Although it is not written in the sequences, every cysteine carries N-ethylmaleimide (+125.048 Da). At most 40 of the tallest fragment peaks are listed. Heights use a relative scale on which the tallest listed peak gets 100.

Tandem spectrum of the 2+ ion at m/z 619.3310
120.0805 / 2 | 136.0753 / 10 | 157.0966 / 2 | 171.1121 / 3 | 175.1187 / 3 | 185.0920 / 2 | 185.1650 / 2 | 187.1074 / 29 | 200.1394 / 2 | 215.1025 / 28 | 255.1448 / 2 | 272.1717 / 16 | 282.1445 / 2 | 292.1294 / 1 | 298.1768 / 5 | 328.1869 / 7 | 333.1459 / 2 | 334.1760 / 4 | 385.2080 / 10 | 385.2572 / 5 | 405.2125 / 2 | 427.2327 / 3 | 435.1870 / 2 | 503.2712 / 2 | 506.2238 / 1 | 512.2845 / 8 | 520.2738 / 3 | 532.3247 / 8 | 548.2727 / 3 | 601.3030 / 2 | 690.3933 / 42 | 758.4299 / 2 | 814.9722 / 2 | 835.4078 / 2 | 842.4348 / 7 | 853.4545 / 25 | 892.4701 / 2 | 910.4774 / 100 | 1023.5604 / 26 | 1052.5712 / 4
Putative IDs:
- DVIGYASFIPR, probability 0.99
Formula: C58H88N14O16; Intensity explained: 90%
Peak labels:
mz,ion
175.1187,y1
272.1717,y2
385.2572,y3
532.3247,y4
690.3933,y6
853.4545,y7
427.2327,y7²⁺
910.4774,y8
1023.5604,y9
512.2845,y9²⁺
215.1025,b2
328.1869,b3
385.2080,b4
548.2727,b5
255.1448,y2-NH3
892.4701,y8-H2O
601.3030,b6-H2O
187.1074,a2
520.2738,a5
171.1121,int(IG)
292.1294,int(GYA)
334.1760,int(IGY)
405.2125,int(IGYA)
120.0805,imm F
136.0753,imm Y

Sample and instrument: Organisms in this study: Yarrowia lipolytica and Rhodotorula toruloides. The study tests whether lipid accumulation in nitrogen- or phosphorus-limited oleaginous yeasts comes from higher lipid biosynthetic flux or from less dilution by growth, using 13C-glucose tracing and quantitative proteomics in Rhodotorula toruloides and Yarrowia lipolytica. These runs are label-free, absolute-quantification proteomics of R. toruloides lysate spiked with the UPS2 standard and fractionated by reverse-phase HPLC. Peptides were produced with trypsin as the protease. The method of fragmentation was HCD.